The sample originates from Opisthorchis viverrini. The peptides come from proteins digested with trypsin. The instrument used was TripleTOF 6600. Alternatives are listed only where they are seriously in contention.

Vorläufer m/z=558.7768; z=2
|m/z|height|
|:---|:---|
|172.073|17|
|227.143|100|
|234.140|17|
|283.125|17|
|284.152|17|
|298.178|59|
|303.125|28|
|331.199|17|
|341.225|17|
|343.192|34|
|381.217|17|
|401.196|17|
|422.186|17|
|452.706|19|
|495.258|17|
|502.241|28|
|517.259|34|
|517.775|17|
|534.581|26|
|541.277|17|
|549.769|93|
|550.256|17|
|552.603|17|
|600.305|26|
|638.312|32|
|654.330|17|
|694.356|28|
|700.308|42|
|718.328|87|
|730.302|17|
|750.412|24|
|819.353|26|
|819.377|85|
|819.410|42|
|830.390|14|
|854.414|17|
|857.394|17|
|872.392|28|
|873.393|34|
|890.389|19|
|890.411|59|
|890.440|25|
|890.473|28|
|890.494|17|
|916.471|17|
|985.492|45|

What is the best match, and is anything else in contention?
{"[+42.0106]-ALATNSPADSK": "98%"}

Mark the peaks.
227.14 b2, 234.14 y2, 298.18 b3, 381.22 b4-H2O, 401.20 y8-H2O²⁺, 495.26 b5-H2O, 517.26 y5, 549.77 p-H2O²⁺, 550.26 p-NH3²⁺, 600.31 b6, 700.31 y7-H2O, 718.33 y7, 819.38 y8, 872.39 y9-H2O, 873.39 y9-NH3, 890.41 y9, 985.49 y10-H2O

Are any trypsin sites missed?
No, none.